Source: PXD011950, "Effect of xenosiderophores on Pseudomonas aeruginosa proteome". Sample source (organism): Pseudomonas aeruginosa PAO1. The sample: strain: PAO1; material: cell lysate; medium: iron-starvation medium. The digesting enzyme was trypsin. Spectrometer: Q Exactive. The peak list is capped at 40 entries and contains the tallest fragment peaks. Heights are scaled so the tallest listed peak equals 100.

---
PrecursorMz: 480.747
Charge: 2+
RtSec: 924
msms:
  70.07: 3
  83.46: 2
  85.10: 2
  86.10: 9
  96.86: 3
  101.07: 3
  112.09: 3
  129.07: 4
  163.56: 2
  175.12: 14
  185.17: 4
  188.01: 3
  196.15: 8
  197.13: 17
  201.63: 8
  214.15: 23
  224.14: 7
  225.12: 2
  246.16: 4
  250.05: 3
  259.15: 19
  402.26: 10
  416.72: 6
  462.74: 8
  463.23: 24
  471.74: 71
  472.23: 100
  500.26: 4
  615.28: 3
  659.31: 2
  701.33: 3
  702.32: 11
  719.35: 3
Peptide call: QISDDRAR
Confidence: 0.99
Lower-ranked matches: none close
Chemical formula: C37H65N15O15; Monoisotopic mass: 959.4785 Da; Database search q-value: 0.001; Source protein: Glycine zipper domain-containing protein (PA0070, Q9I762); Protein positions: 118-125; Taxon: Pseudomonas aeruginosa; Observed mass: 959.479 Da
Matched peaks: {"472.23": "precursor-NH3^2", "471.74": "precursor-H2O^2", "214.15": "a2", "259.15": "y4^2", "175.12": "y1", "702.32": "y6-NH3", "402.26": "y3", "86.10": "L/I immonium", "224.14": "b2-H2O", "416.72": "y7^2", "500.26": "y4-NH3", "246.16": "y2", "101.07": "a1", "719.35": "y6", "615.28": "y5-NH3", "701.33": "y6-H2O", "112.09": "R-NH3 immonium", "225.12": "b2-NH3"}